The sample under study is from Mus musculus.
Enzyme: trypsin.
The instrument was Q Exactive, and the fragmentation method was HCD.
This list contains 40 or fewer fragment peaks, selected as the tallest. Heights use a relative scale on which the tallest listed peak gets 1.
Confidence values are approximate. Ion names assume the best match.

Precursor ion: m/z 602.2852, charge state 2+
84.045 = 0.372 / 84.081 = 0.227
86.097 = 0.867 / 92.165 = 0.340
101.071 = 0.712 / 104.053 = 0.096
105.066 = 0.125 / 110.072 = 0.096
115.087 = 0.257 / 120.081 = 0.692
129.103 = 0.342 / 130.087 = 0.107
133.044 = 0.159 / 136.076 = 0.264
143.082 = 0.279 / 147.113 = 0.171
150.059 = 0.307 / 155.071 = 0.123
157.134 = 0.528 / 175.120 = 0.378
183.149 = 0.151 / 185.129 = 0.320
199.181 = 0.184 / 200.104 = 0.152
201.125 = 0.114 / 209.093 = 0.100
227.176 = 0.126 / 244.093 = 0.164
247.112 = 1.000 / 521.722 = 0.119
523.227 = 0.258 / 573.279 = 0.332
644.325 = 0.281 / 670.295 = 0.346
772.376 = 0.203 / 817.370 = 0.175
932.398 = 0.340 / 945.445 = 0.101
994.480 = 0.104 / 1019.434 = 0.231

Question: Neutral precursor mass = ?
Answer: 1202.556 Da, calculated as (m/z − 1.00728) × 2.

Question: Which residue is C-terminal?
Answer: R (arginine).

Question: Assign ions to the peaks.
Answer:
- y1, 175.120
- y4, 573.279
- y5, 644.325
- y6, 772.376
- y7, 932.398
- y8, 1019.434
- b2, 185.129
- a2, 157.134
- Imm-Q-17, 84.045
- Imm-L/I, 86.097
- Imm-Q, 101.071
- Imm-C(cam), 133.044

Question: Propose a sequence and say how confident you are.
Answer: {"ALSC(cam)QAPWDR": "99%"}

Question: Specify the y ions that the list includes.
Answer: y1, y4, y5, y6, y7 and y8.

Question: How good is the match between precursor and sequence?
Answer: Calculated m/z 602.2824 implies an error of +4.7 ppm.

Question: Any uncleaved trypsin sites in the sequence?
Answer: Zero.